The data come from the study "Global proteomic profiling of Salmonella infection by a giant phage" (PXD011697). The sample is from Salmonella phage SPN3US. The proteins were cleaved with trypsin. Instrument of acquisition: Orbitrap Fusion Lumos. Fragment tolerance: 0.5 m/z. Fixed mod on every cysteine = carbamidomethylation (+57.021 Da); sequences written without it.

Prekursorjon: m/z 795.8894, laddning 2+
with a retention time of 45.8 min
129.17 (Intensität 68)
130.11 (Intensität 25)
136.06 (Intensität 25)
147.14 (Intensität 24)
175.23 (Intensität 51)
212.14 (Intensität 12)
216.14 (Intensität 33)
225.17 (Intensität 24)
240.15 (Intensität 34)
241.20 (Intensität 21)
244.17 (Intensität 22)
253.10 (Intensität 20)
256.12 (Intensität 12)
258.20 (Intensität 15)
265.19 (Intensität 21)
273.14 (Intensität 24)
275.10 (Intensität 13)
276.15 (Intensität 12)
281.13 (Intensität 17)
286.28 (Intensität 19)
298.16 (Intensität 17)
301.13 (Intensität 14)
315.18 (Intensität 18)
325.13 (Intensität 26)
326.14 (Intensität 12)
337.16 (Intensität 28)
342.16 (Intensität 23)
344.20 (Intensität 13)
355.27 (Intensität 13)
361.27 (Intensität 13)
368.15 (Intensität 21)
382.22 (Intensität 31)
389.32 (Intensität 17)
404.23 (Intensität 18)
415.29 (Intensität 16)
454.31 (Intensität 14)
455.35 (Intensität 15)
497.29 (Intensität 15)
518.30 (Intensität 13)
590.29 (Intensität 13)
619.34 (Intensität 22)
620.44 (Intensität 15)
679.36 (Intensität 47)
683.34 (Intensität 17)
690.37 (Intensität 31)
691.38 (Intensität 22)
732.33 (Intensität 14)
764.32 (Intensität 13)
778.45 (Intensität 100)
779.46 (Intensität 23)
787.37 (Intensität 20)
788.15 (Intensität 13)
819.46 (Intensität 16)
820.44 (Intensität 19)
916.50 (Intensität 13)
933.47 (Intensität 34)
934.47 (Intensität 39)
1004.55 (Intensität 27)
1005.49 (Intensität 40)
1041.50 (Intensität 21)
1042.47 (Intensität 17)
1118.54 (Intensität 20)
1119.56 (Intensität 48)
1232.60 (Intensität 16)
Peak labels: 175.23 is y1, 389.32 is y3, 518.30 is y4, 619.34 is y5, 690.37 is y6, 819.46 is y7, 933.47 is y8, 1004.55 is y9, 1118.54 is y10, 216.14 is b2, 273.14 is b3, 916.50 is y8-NH3, 679.36 is y13-H2O++, 256.12 is b3-NH3, 342.16 is b4-H2O
Best candidate: TNGSLNANEATETLR
Posterior probability: 0.99
Other contenders: none
Mods: none
Calculated mass: 1589.7645 Da
Share of listed intensity explained: 26%
Bond coverage: 11 of 14
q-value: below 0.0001
Observed mass: 1589.764 Da
Residues whose order the peaks leave open: T1-N2, S4-L5, T13-L14